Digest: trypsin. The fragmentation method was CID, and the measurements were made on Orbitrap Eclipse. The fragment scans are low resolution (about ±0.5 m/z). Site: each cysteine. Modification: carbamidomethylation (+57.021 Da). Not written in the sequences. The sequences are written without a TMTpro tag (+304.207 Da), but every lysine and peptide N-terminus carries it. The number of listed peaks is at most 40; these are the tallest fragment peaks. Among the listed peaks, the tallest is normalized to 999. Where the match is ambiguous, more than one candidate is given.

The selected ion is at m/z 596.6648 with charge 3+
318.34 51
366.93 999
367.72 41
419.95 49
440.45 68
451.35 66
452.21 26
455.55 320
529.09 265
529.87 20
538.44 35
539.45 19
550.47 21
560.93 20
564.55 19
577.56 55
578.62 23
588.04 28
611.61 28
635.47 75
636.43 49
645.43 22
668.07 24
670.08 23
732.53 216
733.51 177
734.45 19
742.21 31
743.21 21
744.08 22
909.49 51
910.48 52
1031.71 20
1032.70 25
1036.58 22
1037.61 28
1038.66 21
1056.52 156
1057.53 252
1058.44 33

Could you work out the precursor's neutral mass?
1786.973 Da [(m/z − 1.00728) × 3].

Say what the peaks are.
451.35,y1 +K
538.44,y2 +S
635.47,y3 +P
318.34,y3^2
732.53,y4 +P
366.93,y4^2
440.45,y5^2 +F
419.95,b5^2
909.49,b6 +A
455.55,b6^2
1056.52,b7 +F
529.09,b7^2
577.56,b8^2 +P
452.21,y1 13C

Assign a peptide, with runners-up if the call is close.
DAFEAAFPPSK
ID confidence: 99%

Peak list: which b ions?
b5, b6, b7 and b8.

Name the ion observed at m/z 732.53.
Assignment for m/z 732.53: y4, i.e. the last 4 residues (PPSK), charge 1+.

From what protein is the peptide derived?
E3 ubiquitin-protein ligase listerin (LTN1, O94822), residues 168 to 178.

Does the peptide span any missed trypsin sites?
Missed sites: 0.